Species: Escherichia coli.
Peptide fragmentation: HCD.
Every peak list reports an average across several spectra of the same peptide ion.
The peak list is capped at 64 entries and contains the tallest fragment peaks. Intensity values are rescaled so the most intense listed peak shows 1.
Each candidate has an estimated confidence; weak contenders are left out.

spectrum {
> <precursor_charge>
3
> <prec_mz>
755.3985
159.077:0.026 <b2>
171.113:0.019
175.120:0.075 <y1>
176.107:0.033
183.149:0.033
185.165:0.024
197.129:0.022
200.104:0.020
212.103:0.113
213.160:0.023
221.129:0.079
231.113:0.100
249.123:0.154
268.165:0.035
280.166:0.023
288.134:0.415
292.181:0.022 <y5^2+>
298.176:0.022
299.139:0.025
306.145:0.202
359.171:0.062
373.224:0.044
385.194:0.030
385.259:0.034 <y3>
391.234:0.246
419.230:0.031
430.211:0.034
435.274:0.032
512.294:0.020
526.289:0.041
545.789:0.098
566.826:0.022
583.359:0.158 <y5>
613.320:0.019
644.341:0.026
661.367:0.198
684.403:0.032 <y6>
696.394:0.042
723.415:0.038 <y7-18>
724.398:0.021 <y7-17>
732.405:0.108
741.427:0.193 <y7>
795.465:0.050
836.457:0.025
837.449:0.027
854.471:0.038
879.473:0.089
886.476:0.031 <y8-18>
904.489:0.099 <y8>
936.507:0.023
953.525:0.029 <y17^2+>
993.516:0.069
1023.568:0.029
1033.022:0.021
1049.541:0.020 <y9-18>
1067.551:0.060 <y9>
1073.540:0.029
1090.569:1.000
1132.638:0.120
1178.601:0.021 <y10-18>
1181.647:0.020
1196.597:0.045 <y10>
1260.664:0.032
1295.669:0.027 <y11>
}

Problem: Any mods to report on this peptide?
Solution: Affirmative: oxidation on P3.

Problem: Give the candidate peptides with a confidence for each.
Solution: ASP(+15.99)SLLDGIVVEYYGTPTPLR (very high, 99%)

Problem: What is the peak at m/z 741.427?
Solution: m/z 741.427 is due to y7, that is, the last 7 residues (GTPTPLR), charge 1+.

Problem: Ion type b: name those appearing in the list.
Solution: b2.

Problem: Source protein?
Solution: Ribosome-recycling factor (frr, P0A805), residues 32 to 52.